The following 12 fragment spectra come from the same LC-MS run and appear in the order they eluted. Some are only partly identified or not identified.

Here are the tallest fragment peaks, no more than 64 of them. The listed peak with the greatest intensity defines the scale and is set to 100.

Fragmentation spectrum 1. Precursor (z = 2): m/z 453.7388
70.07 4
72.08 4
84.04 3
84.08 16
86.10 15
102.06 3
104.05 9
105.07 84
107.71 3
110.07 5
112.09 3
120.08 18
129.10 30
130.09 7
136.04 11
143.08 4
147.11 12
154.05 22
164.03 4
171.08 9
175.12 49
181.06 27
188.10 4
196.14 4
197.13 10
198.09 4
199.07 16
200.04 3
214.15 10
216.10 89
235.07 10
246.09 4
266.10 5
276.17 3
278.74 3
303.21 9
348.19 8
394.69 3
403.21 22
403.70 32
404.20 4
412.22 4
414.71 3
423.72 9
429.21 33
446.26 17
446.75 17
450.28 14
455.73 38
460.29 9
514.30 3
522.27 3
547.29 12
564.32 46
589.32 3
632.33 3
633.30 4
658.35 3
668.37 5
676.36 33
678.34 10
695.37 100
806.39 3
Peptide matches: unassigned

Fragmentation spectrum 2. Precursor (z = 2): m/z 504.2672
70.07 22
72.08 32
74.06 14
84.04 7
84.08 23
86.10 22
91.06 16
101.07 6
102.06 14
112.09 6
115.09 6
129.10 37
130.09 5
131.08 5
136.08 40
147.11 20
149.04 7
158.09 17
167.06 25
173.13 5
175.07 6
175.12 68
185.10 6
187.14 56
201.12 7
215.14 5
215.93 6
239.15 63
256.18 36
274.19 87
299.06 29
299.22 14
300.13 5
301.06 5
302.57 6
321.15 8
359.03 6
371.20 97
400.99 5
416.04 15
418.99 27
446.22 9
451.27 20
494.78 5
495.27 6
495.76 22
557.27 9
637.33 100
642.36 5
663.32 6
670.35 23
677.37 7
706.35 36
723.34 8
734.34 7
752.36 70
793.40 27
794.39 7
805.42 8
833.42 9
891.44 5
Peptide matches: not identified

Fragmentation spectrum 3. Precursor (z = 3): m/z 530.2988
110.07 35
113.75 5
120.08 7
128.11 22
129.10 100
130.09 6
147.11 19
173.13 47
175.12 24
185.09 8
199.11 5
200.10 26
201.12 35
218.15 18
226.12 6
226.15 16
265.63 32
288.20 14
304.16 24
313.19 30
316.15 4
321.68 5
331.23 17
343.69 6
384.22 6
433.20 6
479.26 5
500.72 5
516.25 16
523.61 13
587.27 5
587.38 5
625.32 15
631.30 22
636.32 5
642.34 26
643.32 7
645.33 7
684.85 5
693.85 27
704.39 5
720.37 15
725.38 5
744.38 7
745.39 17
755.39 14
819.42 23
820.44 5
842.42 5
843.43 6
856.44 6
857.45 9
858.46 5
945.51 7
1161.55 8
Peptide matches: unassigned

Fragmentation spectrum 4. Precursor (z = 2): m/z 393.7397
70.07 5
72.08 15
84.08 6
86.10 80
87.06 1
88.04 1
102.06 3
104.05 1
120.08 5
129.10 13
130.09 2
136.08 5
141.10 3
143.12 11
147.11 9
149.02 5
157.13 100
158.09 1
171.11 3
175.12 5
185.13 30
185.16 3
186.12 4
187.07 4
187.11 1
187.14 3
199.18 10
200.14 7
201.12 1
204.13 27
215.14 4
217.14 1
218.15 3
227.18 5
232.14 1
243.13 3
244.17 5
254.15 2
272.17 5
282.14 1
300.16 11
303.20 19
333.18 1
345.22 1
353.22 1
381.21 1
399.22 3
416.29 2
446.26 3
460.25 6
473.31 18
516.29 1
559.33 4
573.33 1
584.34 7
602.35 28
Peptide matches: unknown

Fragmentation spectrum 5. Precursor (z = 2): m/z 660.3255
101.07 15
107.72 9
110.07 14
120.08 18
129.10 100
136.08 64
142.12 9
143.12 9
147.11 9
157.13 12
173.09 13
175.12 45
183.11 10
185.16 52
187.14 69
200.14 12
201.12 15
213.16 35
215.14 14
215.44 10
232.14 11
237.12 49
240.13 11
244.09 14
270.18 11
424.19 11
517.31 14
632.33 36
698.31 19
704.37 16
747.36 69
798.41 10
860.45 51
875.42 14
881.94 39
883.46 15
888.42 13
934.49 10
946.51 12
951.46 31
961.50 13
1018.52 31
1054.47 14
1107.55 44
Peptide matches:
1. EATGTLDDTQLR - near certain, 99%
PTMs: none | Monoisotopic mass: 1318.6365 Da | Intensity explained: 26% | Protein match: Transcriptional accessory protein (FRAAL0492, Q0RTD4) | Species: Frankia alni
Peak identities: imm. Q at 101.07; a2+ at 173.09; y1+ at 175.12; y4+ at 517.31; y5+ at 632.33; y6+ at 747.36; y7+ at 860.45; y8+ at 961.50; y9+ at 1018.52

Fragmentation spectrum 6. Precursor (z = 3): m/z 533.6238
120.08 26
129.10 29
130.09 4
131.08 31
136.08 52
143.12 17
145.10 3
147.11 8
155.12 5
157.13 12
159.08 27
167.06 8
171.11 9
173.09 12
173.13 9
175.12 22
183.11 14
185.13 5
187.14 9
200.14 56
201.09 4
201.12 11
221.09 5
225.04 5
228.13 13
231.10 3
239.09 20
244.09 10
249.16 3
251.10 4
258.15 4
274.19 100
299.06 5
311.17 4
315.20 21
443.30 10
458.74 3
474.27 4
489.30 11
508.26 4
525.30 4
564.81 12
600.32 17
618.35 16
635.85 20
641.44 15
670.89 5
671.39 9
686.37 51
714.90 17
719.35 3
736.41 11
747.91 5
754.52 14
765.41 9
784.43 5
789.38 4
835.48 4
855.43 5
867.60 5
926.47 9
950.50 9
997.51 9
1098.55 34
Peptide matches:
1. NLTAALVGQDRADVR - near certain, 98%
PTMs: none | Monoisotopic mass: 1597.8536 Da | Intensity explained: 35% | Protein match: N-acetylmuramoyl-L-alanine amidase (Autolysin) (FRAAL6657, Q0RBA6) | Species: Frankia alni
Peak identities: y1+ at 175.12; a2+ at 200.14; b2+ at 228.13; y2+ at 274.19; b3-H2O+ at 311.17; y8++ at 458.74; y9++ at 508.26; y10++ at 564.81; y11++ at 600.32; y12++ at 635.85; y13++ at 686.37; y9-H2O+ at 997.51

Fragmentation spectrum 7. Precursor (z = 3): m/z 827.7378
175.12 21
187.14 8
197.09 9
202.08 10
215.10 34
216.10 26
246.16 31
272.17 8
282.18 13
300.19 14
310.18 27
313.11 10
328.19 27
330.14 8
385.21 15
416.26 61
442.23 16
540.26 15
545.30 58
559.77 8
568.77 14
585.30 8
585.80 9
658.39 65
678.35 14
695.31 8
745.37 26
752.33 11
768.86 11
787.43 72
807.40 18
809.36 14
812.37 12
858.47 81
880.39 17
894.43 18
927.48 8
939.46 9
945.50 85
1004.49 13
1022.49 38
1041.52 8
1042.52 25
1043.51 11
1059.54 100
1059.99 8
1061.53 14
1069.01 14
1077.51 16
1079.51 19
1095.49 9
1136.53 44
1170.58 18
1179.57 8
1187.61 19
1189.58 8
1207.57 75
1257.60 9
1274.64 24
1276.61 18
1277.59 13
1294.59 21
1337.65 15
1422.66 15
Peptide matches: none found

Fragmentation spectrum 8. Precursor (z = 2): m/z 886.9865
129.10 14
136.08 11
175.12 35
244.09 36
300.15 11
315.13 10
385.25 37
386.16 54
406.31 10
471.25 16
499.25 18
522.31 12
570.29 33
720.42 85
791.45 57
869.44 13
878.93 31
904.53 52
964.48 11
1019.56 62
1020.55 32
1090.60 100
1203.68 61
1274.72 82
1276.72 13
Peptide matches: unidentified

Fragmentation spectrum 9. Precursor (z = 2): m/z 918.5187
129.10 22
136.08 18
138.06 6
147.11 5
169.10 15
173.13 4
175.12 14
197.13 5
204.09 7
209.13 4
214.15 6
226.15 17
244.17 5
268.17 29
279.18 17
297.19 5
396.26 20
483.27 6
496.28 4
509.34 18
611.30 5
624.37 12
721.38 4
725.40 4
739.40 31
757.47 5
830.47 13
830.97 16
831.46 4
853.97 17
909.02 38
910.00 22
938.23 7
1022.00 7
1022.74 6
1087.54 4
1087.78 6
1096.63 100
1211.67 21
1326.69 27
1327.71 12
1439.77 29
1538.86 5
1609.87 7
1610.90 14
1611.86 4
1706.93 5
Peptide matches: unknown

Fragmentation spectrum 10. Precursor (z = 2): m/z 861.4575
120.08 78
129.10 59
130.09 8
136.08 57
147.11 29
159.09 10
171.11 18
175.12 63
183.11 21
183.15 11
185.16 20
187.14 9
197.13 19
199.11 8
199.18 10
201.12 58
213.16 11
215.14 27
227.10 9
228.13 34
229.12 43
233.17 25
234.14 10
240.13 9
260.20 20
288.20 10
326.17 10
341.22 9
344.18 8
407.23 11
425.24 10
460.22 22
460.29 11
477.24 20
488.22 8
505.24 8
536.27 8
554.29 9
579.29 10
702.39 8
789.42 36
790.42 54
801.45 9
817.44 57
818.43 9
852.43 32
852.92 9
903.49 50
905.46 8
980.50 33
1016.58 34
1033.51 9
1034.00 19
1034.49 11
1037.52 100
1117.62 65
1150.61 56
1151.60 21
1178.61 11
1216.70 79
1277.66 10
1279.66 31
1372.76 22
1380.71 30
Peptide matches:
1. EVLTELGYGETEILR - very likely, 90%
PTMs: none | Monoisotopic mass: 1720.8883 Da | Intensity explained: 36% | Protein match: Formyl-CoA transferase (FRAAL0382, Q0RTP0) | Species: Frankia alni
Peak identities: imm. Y at 136.08; y1+ at 175.12; a2+ at 201.12; b2+ at 229.12; y2+ at 288.20; internal-LTE-H2O at 326.17; internal-LTE at 344.18; b4-H2O+ at 425.24; b5-H2O+ at 554.29; y7+ at 817.44; b8+ at 905.46; y8+ at 980.50; y9+ at 1037.52; y10+ at 1150.61; y11+ at 1279.66; y12+ at 1380.71

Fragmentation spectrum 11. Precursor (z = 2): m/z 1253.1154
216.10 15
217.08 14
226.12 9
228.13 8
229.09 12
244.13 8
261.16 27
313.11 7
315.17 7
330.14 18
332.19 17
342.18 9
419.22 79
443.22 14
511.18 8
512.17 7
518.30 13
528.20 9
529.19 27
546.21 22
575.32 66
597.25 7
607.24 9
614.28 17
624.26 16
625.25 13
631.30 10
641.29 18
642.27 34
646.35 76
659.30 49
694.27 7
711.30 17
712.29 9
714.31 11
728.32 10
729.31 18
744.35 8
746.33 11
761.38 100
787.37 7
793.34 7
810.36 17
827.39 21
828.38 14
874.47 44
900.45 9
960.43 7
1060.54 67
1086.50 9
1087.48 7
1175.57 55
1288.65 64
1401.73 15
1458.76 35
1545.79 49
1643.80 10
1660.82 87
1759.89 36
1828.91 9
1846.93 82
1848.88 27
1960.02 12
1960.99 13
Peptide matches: no peptide assigned

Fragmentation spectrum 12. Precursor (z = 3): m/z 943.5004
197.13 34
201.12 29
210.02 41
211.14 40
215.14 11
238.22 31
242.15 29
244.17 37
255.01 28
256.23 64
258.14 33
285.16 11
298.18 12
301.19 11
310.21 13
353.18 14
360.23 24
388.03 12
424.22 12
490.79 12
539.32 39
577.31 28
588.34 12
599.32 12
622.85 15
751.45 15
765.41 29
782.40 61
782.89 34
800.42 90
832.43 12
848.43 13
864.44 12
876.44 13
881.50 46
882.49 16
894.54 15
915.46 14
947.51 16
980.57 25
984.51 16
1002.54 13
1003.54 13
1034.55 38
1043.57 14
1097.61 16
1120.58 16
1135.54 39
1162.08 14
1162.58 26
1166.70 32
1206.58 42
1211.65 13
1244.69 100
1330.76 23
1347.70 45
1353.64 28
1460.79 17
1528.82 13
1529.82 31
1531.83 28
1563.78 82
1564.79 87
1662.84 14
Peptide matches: none found

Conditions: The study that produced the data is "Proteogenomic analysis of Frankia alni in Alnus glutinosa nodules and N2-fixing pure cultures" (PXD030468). The sample material stems from Frankia alni. Pellets lysed in LDS buffer with bead-beating, short SDS-PAGE, single-band in-gel reduction, iodoacetamide alkylation and trypsin digestion. NanoLC C18 60 min gradient on a Q Exactive HF, Top20 data-dependent acquisition, spectral counting. Sample conditions: strain: ACN14a. The proteins had been digested by trypsin. Measured on Q Exactive HF.